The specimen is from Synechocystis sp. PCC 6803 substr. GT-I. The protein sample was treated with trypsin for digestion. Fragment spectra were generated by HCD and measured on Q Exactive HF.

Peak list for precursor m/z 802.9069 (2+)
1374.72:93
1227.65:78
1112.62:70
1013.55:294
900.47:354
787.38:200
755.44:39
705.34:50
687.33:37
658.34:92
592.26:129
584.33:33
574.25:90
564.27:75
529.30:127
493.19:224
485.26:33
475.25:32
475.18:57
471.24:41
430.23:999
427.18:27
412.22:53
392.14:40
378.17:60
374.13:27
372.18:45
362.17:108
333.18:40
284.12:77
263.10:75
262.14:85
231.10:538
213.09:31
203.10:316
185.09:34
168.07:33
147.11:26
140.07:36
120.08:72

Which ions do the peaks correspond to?
147.11: y1, 262.14: y2, 333.18: y3, 430.23: y4, 529.30: y5, 658.34: y6, 787.38: y7, 900.47: y8, 1013.55: y9, 1112.62: y10, 1227.65: y11, 1374.72: y12, 231.10: b2, 378.17: b3, 493.19: b4, 592.26: b5, 705.34: b6, 412.22: y4-H2O, 213.09: b2-H2O, 475.18: b4-H2O, 574.25: b5-H2O, 687.33: b6-H2O, 203.10: a2, 564.27: a5, 263.10: int(FD), 284.12: int(PAD), 362.17: int(FDV), 372.18: int(LEE), 374.13: int(EFD-H2O), 392.14: int(EFD), 471.24: int(LEEV), 475.25: int(FDVI), 485.26: int(ILEE), 120.08: imm F

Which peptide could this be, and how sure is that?
TEFDVILEEVPADK - high, 99%

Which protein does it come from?
Large ribosomal subunit protein bL12 (rplL, P23349), residues 59 to 72.

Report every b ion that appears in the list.
b2, b3, b4, b5 and b6.

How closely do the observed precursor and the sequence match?
The m/z should be 802.9063 in theory, so the error is +0.7 ppm.